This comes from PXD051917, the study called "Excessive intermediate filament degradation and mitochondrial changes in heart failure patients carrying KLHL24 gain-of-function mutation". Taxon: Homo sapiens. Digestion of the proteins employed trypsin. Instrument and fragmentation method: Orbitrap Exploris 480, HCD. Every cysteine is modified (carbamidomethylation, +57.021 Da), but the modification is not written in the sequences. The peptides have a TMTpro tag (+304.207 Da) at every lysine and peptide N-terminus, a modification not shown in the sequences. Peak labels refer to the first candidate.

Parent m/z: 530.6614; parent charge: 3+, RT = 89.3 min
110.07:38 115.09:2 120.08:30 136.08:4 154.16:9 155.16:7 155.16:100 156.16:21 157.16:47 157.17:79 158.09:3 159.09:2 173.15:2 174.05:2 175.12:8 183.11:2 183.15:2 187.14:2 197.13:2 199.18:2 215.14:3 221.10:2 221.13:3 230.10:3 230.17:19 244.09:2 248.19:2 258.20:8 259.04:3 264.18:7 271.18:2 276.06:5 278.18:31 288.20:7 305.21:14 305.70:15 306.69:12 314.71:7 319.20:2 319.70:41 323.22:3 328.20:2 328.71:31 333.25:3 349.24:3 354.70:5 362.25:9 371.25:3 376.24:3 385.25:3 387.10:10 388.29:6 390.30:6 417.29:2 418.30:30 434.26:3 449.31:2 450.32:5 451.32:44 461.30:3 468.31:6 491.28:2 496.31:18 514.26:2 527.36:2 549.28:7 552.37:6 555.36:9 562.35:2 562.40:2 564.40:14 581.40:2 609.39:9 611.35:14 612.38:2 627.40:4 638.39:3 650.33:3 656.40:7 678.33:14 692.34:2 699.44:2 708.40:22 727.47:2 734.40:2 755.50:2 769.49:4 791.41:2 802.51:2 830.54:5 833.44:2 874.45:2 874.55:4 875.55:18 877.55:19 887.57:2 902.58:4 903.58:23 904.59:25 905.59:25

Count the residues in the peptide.
Residues: 8.

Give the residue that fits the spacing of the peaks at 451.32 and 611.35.
Subtraction gives 160.03, which matches the residue mass of cysteine (C) with carbamidomethylation (160.03).

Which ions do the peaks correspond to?
mz,ion
451.32,y1+ +K
611.35,y2+ +C
708.40,y3+ +P
354.70,y3++
418.30,b1+ +L
555.36,b2+ +H
278.18,b2++
656.40,b3+ +T
328.71,b3++
769.49,b4+ +L
385.25,b4++
638.39,b3-H2O+
319.70,b3-H2O++
376.24,b4-H2O++
390.30,a1+
527.36,a2+
110.07,immonium H
305.21,tag ion

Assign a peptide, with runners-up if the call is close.
- LHTLIPCK (99%)

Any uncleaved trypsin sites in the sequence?
There are none.

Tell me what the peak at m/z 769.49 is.
m/z 769.49 is due to b4+, that is, the first 4 residues (LHTL), charge 1+.

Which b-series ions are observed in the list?
b1, b2, b3 and b4.

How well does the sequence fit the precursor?
Taking 530.6613 as the calculated m/z, the error equals +0.2 ppm.